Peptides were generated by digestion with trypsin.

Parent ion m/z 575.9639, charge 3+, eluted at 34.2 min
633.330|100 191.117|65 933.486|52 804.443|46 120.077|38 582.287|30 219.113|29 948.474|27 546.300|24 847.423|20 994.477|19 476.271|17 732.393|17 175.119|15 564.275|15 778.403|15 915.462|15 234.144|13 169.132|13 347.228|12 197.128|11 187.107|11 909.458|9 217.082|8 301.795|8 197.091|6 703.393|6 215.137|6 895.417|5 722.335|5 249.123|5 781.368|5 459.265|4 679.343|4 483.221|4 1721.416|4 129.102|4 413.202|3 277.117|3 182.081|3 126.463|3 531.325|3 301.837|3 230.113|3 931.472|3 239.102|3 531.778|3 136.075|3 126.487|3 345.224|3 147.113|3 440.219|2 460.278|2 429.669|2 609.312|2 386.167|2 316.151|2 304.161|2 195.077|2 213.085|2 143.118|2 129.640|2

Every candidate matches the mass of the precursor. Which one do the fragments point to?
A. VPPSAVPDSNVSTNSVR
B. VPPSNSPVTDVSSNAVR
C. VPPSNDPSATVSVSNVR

B fits best. The matched b and y ions number 2 for A, 13 for B and 2 for C.

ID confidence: very strong, 99%
Assigned peaks: 633.330 y6, 582.287 b6, 948.474 y9, 546.300 y5, 847.423 y8, 994.477 b10, 732.393 y7, 175.119 y1, 564.275 b6-H2O, 778.403 b8, 169.132 a2, 197.128 b2, 187.107 internal VS, 217.082 internal TD, 459.265 y4, 679.343 b7, 483.221 internal PPSNS, 413.202 internal PVTD, 345.224 y3, 386.167 internal PSNS, 316.151 internal VTD
Further peaks fit a co-eluting peptide: AFETQVELSK/2 at m/z 576.30, with 147.113 y1, 219.113 b2, 234.144 y2, 347.228 y3, 476.271 y4, 703.393 y6, 804.443 y7, 933.486 y8